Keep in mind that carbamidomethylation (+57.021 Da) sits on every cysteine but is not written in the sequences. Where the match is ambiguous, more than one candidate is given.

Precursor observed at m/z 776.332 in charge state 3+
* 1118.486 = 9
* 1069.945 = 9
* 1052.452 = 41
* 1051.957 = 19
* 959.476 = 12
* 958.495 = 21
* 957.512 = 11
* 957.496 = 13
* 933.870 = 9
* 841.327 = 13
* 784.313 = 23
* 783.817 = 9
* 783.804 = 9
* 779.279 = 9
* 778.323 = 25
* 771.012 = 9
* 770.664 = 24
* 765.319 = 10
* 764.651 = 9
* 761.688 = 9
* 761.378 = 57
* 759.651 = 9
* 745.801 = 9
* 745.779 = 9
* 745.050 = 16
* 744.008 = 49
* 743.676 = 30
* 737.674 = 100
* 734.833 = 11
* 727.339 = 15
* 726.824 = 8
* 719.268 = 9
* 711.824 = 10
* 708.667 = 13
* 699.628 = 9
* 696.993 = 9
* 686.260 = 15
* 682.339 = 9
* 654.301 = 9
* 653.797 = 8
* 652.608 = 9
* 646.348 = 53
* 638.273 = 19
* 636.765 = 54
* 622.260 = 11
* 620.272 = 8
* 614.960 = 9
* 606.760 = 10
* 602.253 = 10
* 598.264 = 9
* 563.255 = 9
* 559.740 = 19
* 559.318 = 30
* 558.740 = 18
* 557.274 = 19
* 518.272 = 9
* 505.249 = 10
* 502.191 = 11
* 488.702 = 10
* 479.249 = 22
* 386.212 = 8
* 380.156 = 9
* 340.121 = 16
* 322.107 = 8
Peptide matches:
#1 SHDFYSHELSS[Phospho]PVDSPSSLR (probable)
#2 SHDFYSHELS[Phospho]SPVDSPSSLR (outside chance)
Modifications: phosphorylation on S11
Chemical formula: C97H144N27O38P
Bond coverage: 10 of 19
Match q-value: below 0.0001
Organism: Homo sapiens
Order not fixed by the main ion series: S1-H2, F4-H7, P12-V13, P16-R20
Ions assigned, taking the likeliest candidate:
  559.318 y5
  646.348 y6
  761.378 y7
  957.496 y9
  479.249 y9++
  727.339 y13++
  1051.957 y18++
  340.121 b3
  502.191 b8++
  558.740 b9++
  602.253 b10++
  783.817 b13++
  841.327 b14++
  557.274 y11-H3PO4++
  653.797 y12-H2O++
  654.301 y12-NH3++
  719.268 b6-H2O
  636.765 b11-H3PO4++
  734.833 b13-H3PO4++
  743.676 parent-H3PO4+++
  770.664 parent-NH3+++
  744.008 parent-H3PO4+++ M+1
  1052.452 y18++ M+1

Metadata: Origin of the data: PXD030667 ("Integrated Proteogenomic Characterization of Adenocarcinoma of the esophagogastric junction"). The sample under study is from Homo sapiens. enzyme=trypsin. Source instrument: autoflex.